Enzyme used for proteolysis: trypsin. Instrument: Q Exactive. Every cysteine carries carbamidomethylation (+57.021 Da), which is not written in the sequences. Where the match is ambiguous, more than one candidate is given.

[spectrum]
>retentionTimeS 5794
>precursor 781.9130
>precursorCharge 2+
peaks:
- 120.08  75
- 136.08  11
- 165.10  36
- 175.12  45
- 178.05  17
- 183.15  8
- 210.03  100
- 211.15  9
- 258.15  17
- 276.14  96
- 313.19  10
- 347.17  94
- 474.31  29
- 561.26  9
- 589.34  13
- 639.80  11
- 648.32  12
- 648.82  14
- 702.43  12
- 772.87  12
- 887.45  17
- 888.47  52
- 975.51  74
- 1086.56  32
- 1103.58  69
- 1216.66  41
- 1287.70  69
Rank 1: FQALQSGEIDVLSR, probability 0.99
Modifications: none | Calculated monoisotopic mass: 1561.8100 Da | Precursor error: +0.9 ppm | Share of listed intensity explained: 72% | Bonds covered: 9 of 13 | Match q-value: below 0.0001 | Stretches of unproven order: F1-Q2, G7-E8, V11-S13
Assignments:
| m/z | ion |
|---|---|
| 120.08 | imm F |
| 175.12 | y_1 |
| 276.14 | b_2 |
| 313.19 | internal QAL |
| 347.17 | b_3 |
| 474.31 | y_4 |
| 589.34 | y_5 |
| 702.43 | y_6 |
| 888.47 | y_8 |
| 975.51 | y_9 |
| 1086.56 | y_10-17 |
| 1103.58 | y_10 |
| 1216.66 | y_11 |
| 1287.70 | y_12 |